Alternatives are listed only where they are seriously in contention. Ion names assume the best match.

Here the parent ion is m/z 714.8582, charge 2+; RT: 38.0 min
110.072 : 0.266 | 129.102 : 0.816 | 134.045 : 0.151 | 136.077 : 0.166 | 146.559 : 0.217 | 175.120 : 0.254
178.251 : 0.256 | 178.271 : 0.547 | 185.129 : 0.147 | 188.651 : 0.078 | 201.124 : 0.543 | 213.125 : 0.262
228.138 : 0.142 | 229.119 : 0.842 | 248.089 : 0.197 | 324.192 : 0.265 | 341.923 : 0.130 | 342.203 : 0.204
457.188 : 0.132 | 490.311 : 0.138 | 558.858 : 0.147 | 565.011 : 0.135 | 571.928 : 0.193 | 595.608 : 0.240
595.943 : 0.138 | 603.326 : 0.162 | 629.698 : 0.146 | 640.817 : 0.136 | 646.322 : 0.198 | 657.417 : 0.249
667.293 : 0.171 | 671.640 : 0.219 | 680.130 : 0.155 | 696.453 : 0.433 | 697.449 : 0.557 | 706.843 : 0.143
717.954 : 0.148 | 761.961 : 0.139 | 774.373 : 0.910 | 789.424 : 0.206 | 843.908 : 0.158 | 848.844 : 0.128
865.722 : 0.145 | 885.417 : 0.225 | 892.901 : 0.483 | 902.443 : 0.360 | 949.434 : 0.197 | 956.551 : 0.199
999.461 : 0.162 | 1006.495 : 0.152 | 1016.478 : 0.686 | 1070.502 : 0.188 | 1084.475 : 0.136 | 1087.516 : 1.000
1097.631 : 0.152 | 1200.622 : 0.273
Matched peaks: 1087.516 y10, 774.373 y7, 229.119 b2, 1016.478 y9, 201.124 a2, 902.443 y8, 324.192 b3-H2O, 175.120 y1, 885.417 y8-NH3, 342.203 b3, 646.322 y5, 1070.502 y10-NH3, 999.461 y9-NH3
Peptide call: EVIANQGAENVER, very high
Elemental formula: C58H97N19O23; Bond coverage: 7 of 12; Organism: Homo sapiens; Residues whose order the peaks leave open: E1-V2, G7-A8, E9-E12

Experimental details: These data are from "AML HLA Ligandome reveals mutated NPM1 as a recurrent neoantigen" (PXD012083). The sample analysed here came from Homo sapiens. Experimental condition: clinical group: acute myeloid leukemia; extract: HLA-bound peptides (immunoprecipitation). Keep in mind that nobody digested this sample with a protease before measuring it. Peptides were fragmented with HCD.